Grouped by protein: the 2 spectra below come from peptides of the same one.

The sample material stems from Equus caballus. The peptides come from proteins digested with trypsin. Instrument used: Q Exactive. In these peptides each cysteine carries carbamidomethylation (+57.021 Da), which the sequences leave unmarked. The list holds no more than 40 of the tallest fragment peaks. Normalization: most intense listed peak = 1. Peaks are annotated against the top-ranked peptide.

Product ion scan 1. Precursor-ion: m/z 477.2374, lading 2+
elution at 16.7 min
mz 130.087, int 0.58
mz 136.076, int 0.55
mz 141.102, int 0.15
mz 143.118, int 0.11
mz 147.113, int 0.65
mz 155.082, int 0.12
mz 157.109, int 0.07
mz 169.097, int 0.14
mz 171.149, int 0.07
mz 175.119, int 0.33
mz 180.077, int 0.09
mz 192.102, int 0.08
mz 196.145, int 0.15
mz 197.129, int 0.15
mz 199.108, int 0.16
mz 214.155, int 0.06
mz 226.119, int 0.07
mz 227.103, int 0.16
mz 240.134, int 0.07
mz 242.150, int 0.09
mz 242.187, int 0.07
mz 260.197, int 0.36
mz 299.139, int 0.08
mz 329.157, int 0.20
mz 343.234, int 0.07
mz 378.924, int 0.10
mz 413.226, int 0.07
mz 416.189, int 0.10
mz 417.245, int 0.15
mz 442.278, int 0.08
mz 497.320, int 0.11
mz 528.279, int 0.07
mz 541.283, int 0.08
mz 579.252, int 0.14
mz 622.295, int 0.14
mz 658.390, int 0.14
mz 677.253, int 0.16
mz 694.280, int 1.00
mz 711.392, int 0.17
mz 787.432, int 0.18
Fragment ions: 147.113 [y1] | 260.197 [y2] | 329.157 [b3] | 416.189 [b4] | 579.252 [b5] | 694.280 [b6] | 130.087 [y1-17] | 242.187 [y2-18] | 677.253 [b6-17] | 136.076 [imm. Y]
Top candidate: RGDSYDLK (confidence 0.99)

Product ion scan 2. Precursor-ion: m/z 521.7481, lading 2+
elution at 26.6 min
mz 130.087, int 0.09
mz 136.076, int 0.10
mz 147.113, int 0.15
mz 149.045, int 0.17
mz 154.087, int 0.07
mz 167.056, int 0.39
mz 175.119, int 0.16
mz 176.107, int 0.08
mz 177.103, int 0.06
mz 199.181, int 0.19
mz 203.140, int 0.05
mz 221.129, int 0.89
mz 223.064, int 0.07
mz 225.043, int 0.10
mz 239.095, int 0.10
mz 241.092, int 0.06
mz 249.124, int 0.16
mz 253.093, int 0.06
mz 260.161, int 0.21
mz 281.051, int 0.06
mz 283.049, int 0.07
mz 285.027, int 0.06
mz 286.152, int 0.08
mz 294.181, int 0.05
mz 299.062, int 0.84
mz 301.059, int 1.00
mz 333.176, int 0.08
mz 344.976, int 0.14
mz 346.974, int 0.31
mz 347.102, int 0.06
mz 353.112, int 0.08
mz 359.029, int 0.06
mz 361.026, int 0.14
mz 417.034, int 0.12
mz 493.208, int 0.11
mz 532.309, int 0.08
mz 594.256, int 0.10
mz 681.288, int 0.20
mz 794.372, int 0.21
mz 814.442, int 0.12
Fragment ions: 147.113 [y1] | 333.176 [y3] | 493.208 [y4] | 594.256 [y5] | 681.288 [y6] | 794.372 [y7] | 249.124 [b2] | 130.087 [y1-17] | 221.129 [a2] | 347.102 [CGE internal]
Top candidate: TFLSTCGEK (confidence 0.99)

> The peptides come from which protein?
Proto-oncogene vav (VAV1, F6VK33).

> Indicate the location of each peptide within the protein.
TFLSTCGEK (77-85), RGDSYDLK (437-444).

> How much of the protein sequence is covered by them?
17 of 845 residues, which is 2%.